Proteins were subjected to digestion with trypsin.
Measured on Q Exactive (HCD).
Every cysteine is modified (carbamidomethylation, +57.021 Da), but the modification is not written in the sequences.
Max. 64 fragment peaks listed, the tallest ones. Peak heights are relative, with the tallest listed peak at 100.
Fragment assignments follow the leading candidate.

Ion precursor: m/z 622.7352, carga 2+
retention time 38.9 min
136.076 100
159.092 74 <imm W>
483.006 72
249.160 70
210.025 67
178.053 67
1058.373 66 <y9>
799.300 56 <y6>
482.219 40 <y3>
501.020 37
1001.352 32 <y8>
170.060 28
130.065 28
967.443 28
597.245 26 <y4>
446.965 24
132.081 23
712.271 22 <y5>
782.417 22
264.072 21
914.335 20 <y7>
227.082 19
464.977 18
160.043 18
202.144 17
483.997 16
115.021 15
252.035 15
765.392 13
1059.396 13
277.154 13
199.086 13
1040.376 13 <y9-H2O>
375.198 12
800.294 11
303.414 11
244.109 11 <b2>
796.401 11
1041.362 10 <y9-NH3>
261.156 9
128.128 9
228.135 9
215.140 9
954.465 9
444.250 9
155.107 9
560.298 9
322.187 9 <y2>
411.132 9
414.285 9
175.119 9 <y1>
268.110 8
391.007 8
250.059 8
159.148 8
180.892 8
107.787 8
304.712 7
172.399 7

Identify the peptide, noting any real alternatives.
WGSDSDDCFR
Certainty: 99%
Could also be: none found

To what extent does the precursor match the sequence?
The expected m/z is 622.7355, making the error -0.4 ppm.

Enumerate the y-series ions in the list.
y1, y2, y3, y4, y5, y6, y7, y8 and y9.

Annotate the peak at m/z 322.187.
The peak at m/z 322.187 is assigned to y2, which represents the last 2 residues (FR), charge 1+.

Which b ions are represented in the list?
b2.